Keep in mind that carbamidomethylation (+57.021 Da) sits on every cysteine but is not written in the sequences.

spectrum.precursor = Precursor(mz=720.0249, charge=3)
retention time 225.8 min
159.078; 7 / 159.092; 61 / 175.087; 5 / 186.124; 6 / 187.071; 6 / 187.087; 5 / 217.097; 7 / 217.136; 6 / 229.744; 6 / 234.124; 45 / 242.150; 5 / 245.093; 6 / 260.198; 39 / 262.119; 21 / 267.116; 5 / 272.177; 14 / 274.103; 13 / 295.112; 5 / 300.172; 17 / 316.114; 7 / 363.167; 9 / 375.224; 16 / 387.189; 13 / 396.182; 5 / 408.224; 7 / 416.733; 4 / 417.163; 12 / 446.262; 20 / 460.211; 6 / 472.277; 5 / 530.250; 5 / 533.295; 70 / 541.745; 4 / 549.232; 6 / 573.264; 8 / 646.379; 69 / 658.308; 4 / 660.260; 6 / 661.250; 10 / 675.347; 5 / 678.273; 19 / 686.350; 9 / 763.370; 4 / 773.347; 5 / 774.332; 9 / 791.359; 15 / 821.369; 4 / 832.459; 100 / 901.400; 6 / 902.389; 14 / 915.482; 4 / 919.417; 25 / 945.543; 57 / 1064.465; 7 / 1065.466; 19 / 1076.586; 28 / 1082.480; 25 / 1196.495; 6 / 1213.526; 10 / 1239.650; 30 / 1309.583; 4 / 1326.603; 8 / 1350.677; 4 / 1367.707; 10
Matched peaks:
ion	m/z
y2 +LK	260.198
y3 +D	375.224
y4 +A	446.262
y5 +S	533.295
y6 +L	646.379
y7 +W	832.459
y7++	416.733
y8 +L	945.543
y9 +M	1076.586
y10 +Y	1239.650
y11 +Q	1367.707
b2 +NF	262.119
b3 +T	363.167
b5 +GE	549.232
b6 +E	678.273
b7 +I	791.359
b8 +Q	919.417
b9 +Y	1082.480
b10 +M	1213.526
b11 +L	1326.603
y7-NH3++	408.224
y11-NH3	1350.677
y11-H2O++	675.347
b2-NH3	245.093
b6-H2O	660.260
b6-NH3	661.250
b7-H2O	773.347
b7-NH3	774.332
b8-H2O	901.400
b8-NH3	902.389
b9-H2O	1064.465
b10-NH3	1196.495
b11-NH3	1309.583
a2	234.124
TG internal	159.078
GE internal	187.071
IQ internal	242.150
YM-CO internal	267.116
LW-CO internal	272.177
SAD internal	274.103
YM internal	295.112
LW internal	300.172
GEE internal	316.114
LSAD internal	387.189
TGEE internal	417.163
imm(W)	159.092
Proposed sequence: NFTGEEIQYMLWLSADLK
Match confidence: very strong, 99%
Mass error: +3.5 ppm
Cleavages seen: 14 of 17
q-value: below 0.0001
Organism: Mus musculus
Observed mass: 2157.053 Da
Stretches of unproven order: N1-F2, G4-E5, L17-K18

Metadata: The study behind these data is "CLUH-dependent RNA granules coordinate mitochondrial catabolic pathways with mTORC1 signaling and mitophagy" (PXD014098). Source species: Mus musculus. Conditions of this sample: material: primary hepatocytes; genotype: liver-specific Cluh knockout. Digestion protease: trypsin. Which instrument and fragmentation? Q Exactive and HCD.